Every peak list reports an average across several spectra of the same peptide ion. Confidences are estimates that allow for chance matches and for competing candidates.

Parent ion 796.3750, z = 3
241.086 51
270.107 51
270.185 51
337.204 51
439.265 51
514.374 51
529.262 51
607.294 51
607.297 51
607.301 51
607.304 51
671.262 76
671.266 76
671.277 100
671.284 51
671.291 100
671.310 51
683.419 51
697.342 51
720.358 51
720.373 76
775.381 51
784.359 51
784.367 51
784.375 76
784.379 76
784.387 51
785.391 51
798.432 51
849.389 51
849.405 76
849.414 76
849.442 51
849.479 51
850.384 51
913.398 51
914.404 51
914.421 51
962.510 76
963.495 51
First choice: GLVKEGVDM(ox)EEGTLEIGM(ox)EYR
Certainty: probable, 90%
Chemical formula: C100H163N25O38S2 | Bond coverage: 6 of 20
Marked peaks:
y5: 671.284
y6: 784.367
y7: 913.398
b3: 270.185
b7: 683.419
b8: 798.432
y5-CH4SO: 607.294
y6-CH4SO: 720.373
y7-CH4SO: 849.414
b10-NH3(2+): 529.262
b16-NH3(2+): 850.384
y7 13C: 914.404

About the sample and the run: Species of origin: Zea mays. For these spectra the fragmentation method was CID.